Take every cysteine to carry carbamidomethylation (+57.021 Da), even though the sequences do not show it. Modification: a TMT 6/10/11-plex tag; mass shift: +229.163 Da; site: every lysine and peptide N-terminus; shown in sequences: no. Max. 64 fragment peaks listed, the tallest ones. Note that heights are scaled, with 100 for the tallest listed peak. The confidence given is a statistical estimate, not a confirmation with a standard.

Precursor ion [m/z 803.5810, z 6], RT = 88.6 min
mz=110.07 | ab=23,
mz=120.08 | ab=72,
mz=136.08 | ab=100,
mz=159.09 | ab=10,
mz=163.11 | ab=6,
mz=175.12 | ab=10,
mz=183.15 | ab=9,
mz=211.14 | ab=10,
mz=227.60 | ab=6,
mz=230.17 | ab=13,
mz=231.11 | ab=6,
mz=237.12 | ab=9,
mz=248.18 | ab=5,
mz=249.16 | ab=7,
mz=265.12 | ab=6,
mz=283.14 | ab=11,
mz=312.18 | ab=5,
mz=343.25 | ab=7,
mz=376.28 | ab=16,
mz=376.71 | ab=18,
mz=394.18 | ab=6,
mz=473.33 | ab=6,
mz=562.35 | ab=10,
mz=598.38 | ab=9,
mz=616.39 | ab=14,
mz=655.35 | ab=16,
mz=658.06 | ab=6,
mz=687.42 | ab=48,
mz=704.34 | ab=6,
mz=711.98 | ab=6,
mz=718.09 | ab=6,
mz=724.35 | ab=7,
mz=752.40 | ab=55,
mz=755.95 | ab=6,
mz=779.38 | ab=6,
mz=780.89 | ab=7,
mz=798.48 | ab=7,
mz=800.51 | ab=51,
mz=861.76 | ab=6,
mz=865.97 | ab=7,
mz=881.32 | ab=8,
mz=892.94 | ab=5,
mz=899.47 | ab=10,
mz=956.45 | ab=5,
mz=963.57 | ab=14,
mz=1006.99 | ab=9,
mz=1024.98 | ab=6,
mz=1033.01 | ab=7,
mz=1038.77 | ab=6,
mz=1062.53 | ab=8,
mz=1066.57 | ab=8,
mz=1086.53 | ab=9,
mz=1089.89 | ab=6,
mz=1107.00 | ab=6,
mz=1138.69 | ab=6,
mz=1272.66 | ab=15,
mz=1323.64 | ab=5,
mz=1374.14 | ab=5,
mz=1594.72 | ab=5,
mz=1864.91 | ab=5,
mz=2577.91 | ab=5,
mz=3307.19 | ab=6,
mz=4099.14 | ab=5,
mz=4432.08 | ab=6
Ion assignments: 175.12 y_1 | 312.18 y_2 | 655.35 y_5 | 752.40 y_6 | 376.71 y_6 2+ | 899.47 y_7 | 1062.53 y_8 | 1272.66 y_10 | 343.25 b_1 | 616.39 b_4 | 687.42 b_5 | 800.51 b_6 | 963.57 b_7 | 598.38 b_4-H2O | 183.15 internal PL-CO | 211.14 internal PL | 237.12 internal TY-CO | 265.12 internal TY | 110.07 imm. H | 120.08 imm. F | 136.08 imm. Y | 230.17 cleaved tag
Best match: LATTALYFTYSALEEEMDRNKDHPAFAPLYFPTELHR (90%)
Modifications: only the fixed ones
Formula: C216[13C]8H333N51[15N]2O63S
Calculated mass: 4815.4413 Da
Error: +0.2 ppm
Explained intensity: 65%
Bond coverage: 12 of 36
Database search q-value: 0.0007
Protein match: Heme oxygenase 2 (Hmox2, O70252)
Location: 68-104
Organism: Mus musculus
Neutral mass: 4815.442 Da
Residues the ladder does not order: A2-T4, F8-A27, P28-L29, T33-L35

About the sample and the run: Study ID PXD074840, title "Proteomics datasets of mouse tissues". In terms of species, the sample is from Mus musculus. Conditions of this sample: strain: C57BL/6N; sex: male and female mixed in TMT set. For digestion, trypsin was used. How were the spectra acquired? On Orbitrap Exploris 240, using HCD.